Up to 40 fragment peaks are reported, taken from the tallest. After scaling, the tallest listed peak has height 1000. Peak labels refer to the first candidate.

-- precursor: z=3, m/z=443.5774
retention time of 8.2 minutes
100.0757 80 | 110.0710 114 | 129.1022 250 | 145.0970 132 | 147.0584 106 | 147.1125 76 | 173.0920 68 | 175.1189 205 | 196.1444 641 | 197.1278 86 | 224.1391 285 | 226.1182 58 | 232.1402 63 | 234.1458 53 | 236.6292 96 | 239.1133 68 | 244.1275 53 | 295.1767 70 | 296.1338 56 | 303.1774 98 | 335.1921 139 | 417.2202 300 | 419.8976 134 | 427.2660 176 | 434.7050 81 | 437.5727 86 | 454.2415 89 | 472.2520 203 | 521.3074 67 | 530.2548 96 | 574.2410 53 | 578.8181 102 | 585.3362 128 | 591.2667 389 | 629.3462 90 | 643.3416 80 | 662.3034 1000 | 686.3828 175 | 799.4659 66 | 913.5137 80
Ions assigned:
mz,ion
147.1125,y1 +K
234.1458,y2 +S
335.1921,y3 +T
472.2520,y4 +H
236.6292,y4++
585.3362,y5 +I
686.3828,y6 +T
799.4659,y7 +I
913.5137,y8 +N
521.3074,y9++ +K
578.8181,y10++ +D
629.3462,y11++ +T
419.8976,y11+++
173.0920,b2 +AT
530.2548,b5 +DKN
643.3416,b6 +I
129.1022,y1-H2O
454.2415,y4-H2O
145.0970,a2
437.5727,precursor-H2O+++
110.0710,imm. H
Plausible peptides:
- ATDKNITIHTSK, probability 99%
Modified residues: none; Molecular formula: C56H97N17O20; Calculated monoisotopic mass: 1327.7096 Da; Mass error: +0.6 ppm; Matched intensity: 38%; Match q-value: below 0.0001; Source protein: Peptidyl-prolyl cis-trans isomerase (Amuc_1026, B2UQW7); Species: Akkermansia muciniphila; Measured neutral mass: 1327.710 Da; Stretches of unproven order: none

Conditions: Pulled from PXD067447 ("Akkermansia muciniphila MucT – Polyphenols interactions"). Species of origin: Akkermansia muciniphila ATCC BAA-835. enzyme=trypsin. Data were collected with HCD fragmentation on Orbitrap Exploris 480.